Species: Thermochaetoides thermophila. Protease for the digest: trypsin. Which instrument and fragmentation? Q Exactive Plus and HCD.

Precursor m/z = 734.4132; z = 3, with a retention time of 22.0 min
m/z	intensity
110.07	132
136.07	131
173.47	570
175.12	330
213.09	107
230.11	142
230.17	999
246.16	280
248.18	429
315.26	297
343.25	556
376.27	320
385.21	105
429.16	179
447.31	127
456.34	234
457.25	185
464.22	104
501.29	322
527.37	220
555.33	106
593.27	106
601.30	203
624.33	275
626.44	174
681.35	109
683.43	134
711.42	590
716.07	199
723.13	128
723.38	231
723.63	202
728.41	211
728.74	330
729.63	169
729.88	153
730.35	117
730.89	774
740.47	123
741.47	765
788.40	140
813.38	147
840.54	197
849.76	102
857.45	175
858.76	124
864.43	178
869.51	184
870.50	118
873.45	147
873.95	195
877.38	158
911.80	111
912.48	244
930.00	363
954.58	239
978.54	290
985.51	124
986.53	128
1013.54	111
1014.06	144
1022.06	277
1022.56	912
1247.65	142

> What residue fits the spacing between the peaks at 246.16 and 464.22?
It works out to 218.06, which fits tryptophan (W) with dioxidation (residue mass 218.07).

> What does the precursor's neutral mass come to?
2200.218 Da, calculated as (m/z − 1.00728) × 3.

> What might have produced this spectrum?
[TMT6plex]-IIAVDVNPAK[TMT6plex]EEW[Dioxidation]AR
Probability correct: 0.90
Also possible: none

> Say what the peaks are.
175.12 y1; 230.17 tag ion; 246.16 y2; 315.26 a1; 343.25 b1; 385.21 int. AVDV; 456.34 b2; 464.22 y3; 527.37 b3; 593.27 y4; 624.33 y8²⁺; 626.44 b4; 681.35 y9²⁺; 728.41 precursor-H2O³⁺; 728.74 precursor-NH3³⁺; 730.89 y10²⁺; 740.47 b10²⁺; 741.47 b5; 788.40 y11²⁺; 840.54 b6; 869.51 b12²⁺; 873.45 y13²⁺; 930.00 y14²⁺; 954.58 b7; 978.54 b13²⁺; 1014.06 b14²⁺; 1247.65 y8

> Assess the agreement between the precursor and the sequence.
That is an error of -3.6 ppm, since the calculated m/z is 734.4159.

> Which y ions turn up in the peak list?
y1, y2, y3, y4, y8, y9, y10, y11, y13 and y14.

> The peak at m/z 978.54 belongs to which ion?
The peak at m/z 978.54 is assigned to b13²⁺, which represents the first 13 residues (IIAVDVNPAKEEW), charge 2+.

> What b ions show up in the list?
b1, b2, b3, b4, b5, b6, b7, b10, b12, b13 and b14.